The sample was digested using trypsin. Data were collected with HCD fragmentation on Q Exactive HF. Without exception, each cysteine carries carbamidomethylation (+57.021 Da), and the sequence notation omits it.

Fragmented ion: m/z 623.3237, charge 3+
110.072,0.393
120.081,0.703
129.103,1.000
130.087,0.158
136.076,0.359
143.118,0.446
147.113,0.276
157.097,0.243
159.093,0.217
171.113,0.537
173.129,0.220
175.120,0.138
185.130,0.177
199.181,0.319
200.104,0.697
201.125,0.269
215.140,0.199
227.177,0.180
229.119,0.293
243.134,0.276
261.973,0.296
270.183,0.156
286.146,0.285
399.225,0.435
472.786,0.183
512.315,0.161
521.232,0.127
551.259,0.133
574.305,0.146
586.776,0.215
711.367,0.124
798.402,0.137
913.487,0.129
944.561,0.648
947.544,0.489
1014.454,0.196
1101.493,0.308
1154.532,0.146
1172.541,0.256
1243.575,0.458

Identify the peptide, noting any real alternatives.
IGVELIAASTDSHFSHLA
Assignment confidence: 0.99

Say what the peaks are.
immonium H 110.072; immonium F 120.081; int GV-28 129.103; a2 143.118; int GV 157.097; b2 171.113; y2-18 185.130; int LI-28 199.181; int VE-28 201.125; int EL-28 215.140; int LI 227.177; int VE 229.119; int EL 243.134; b3 270.183; b4 399.225; b5 512.315; y10^2 551.259; y5 574.305; y11^2 586.776; y6 711.367; y7 798.402; y9 1014.454; y10 1101.493; y11-18 1154.532; y11 1172.541; y12 1243.575

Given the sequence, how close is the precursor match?
The theoretical value, m/z 623.3231, yields a relative error of +0.9 ppm.